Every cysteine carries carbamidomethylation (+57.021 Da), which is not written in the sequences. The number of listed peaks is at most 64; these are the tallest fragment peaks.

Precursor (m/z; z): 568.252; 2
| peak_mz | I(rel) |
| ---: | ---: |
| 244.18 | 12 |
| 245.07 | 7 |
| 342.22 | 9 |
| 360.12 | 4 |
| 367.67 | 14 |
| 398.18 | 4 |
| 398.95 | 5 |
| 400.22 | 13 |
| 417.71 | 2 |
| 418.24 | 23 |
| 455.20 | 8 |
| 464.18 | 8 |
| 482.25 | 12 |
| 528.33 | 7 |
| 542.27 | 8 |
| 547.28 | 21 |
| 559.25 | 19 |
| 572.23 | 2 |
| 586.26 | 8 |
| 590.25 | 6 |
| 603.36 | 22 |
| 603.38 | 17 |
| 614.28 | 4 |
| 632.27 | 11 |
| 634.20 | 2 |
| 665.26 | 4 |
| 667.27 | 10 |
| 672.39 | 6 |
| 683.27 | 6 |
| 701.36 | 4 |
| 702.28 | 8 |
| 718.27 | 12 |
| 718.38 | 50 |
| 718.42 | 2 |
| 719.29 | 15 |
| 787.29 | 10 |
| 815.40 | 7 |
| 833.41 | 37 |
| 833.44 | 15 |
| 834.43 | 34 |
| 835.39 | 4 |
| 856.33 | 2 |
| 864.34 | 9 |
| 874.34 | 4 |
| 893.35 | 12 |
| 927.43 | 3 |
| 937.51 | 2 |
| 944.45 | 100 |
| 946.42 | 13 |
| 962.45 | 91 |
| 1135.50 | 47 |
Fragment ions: y4 (418.24), y6 +GK (603.36), y7 +D (718.38), y8 +D (833.41), y9 +E (962.45), b6 (718.27), y4-H2O (400.22), y7-NH3 (701.36), y8-H2O (815.40), y9-H2O (944.45), b7-H2O (787.29), b8-H2O (874.34), precursor-H2O++ (559.25), precursor (1135.50)
Putative IDs:
  (+42.01)-MEDDGKSSPK (0.99)
Mods: acetylation on the N-terminus
Share of listed intensity explained: 58%
Bond coverage: 5 of 9
Measured neutral mass: 1134.489 Da

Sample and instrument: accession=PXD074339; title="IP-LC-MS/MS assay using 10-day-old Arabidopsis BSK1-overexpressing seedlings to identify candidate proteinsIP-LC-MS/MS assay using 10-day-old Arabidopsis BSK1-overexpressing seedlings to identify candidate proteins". The biological material was derived from Arabidopsis thaliana. Experimental condition: material: seedlings; time: 10 days; extract: anti-GFP immunoprecipitation. Proteolysis: trypsin. The measurements used timsTOF Pro as the mass spectrometer and CID for fragmentation.